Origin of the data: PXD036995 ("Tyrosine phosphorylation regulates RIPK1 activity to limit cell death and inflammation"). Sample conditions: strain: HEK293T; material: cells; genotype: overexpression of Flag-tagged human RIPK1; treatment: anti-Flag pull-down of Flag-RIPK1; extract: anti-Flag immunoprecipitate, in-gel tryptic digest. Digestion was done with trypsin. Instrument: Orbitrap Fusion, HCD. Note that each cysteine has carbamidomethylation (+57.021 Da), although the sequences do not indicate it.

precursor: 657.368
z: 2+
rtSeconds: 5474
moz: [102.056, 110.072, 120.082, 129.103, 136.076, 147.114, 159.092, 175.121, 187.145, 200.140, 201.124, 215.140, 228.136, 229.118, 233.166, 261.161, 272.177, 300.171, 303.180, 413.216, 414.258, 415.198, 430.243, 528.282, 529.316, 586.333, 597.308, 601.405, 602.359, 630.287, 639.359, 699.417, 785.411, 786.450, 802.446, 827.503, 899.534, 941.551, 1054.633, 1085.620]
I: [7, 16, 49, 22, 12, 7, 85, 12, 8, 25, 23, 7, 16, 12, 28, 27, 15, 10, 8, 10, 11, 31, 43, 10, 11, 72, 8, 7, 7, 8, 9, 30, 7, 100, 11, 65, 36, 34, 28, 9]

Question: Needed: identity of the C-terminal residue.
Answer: R (arginine).

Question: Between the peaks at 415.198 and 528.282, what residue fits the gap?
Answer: Between the peaks lies a gap of 113.084, matching leucine or isoleucine (L/I), for which the residue mass is 113.084.

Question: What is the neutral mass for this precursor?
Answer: With 1.00728 as the proton mass, (m/z − 1.00728) × 2 = 1312.721 Da.

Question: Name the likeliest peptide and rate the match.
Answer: DIWLSLGVPASR
Posterior probability: 99%

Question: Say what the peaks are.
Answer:
  786.45 y8
  159.09 W immonium
  586.33 y6
  430.24 y4
  899.53 y9
  415.20 b3
  699.42 y7
  201.12 a2
  272.18 internal IW-CO
  229.12 b2
  175.12 y1
  529.32 y5
  413.22 y4-NH3
  528.28 b4
  300.17 internal IW
  1085.62 y10
  597.31 b5-H2O
  785.41 b7
Another precursor seems to contribute: FLINPELIISR, charge 2, m/z 657.90; its peaks: b2 261.16, y5 601.41, y7 827.50, y8 941.55, y9 1054.63